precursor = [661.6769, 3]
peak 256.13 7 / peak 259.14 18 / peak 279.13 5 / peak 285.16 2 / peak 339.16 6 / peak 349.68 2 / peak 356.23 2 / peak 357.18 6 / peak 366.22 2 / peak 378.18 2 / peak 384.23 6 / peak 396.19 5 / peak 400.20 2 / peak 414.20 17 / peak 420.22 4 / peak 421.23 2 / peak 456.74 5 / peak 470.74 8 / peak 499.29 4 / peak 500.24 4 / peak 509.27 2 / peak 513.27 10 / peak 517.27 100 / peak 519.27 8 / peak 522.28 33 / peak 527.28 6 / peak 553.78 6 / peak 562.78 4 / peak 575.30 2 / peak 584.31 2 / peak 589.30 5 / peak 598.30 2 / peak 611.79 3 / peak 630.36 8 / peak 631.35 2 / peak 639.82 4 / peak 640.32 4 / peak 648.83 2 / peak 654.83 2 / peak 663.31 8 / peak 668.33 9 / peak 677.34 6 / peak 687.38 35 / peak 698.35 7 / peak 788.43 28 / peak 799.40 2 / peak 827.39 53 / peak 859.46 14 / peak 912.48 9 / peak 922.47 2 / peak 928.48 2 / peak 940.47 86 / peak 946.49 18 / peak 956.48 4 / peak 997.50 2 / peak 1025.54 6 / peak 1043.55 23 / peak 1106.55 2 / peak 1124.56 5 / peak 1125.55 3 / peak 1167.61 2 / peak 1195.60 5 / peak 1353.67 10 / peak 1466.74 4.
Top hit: PTIRDDEIPSATGIPSSAR
Reliability: 0.99
Theoretical neutral mass: 1982.0069 Da
Explained intensity: 89%
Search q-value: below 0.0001
Measured neutral mass: 1982.009 Da
Marked peaks: 256.13 = internal PSA; 259.14 = y5++; 349.68 = b6++; 357.18 = internal PSAT; 414.20 = b7++; 420.22 = y4; 421.23 = y9-H2O++; 470.74 = b8++; 500.24 = y5-NH3; 513.27 = y11-H2O++; 517.27 = y5; 519.27 = b9++; 522.28 = y11++; 527.28 = internal PSATGI; 553.78 = b10-H2O++; 562.78 = b10++; 589.30 = b11-H2O++; 598.30 = b11++; 630.36 = y6; 639.82 = b12-H2O++; 640.32 = b12-H2O++ iso1; 648.83 = b12++; 668.33 = b13-H2O++; 677.34 = b13++; 687.38 = y7; 698.35 = b6; 788.43 = y8; 799.40 = a7; 827.39 = b7; 859.46 = y9; 912.48 = a8; 922.47 = b8-H2O; 928.48 = y10-H2O; 940.47 = b8; 946.49 = y10; 1025.54 = y11-H2O; 1043.55 = y11; 1106.55 = b10-H2O; 1124.56 = b10; 1167.61 = a11; 1195.60 = b11; 1353.67 = b13; 1466.74 = b14

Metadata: The sample comes from Myxococcus xanthus DK 1622. Conditions of this sample: strain: DK1622 background; material: cells. Digestion of the proteins employed trypsin. Spectra were recorded on Orbitrap Exploris 480 using HCD fragmentation.